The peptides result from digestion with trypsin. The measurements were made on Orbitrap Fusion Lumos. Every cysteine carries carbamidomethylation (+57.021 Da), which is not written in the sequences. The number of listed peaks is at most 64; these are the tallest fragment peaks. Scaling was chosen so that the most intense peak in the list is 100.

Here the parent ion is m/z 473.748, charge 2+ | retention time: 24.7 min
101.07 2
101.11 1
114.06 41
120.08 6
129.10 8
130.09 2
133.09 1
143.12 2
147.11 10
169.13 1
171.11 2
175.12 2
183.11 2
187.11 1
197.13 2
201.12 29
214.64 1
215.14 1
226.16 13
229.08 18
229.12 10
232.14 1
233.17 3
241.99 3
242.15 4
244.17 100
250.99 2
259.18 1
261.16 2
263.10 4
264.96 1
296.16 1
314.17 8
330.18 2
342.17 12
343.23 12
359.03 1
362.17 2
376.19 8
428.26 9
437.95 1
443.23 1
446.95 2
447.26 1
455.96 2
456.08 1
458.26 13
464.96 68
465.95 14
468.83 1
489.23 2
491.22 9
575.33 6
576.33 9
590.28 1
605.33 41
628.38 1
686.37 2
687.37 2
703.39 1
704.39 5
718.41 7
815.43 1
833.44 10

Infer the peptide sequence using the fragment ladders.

From precursor m/z 473.748 and charge 2+, the neutral mass comes to 945.481 Da.

The y series goes from the C-terminus, and its starting value is water plus a proton (19.018):
y1 147.11: +128.09 = K
y2 244.17: +97.06 = P
y3 343.23: +99.06 = V
y4 458.26: +115.03 = D
y5 605.33: +147.07 = F
y6 718.41: +113.08 = L/I
y7 833.44: +115.03 = D
Going from the last y ion to the whole peptide (MH+): 113.05 = A with the terminal +42.01

b series, N-terminal end first, starting from the mass of a proton (1.007):
b1 114.06: +113.05 = A with the terminal +42.01
b2 229.08: +115.02 = D
b3 342.17: +113.09 = L/I
b4 489.23: +147.06 = F

The matched sequence, (ac)-ADLFDVPK, has a theoretical mass of 945.481 Da. Telling L from I takes more than these masses.

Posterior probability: 0.99
What each peak is:
ion	m/z
immonium K	101.11
b1	114.06
immonium F	120.08
y1-H2O	129.10
y1-NH3	130.09
y1	147.11
int. VP-CO	169.13
int. VP	197.13
int. DL-CO	201.12
y2-H2O	226.16
b2	229.08
int. DL	229.12
int. LF-CO	233.17
y2	244.17
int. LF	261.16
int. FD	263.10
a3	314.17
b3	342.17
y3	343.23
int. FDV	362.17
int. DLF	376.19
y4	458.26
b4	489.23
int. DLFD	491.22
y5	605.33
y6	718.41
y7-H2O	815.43
y7	833.44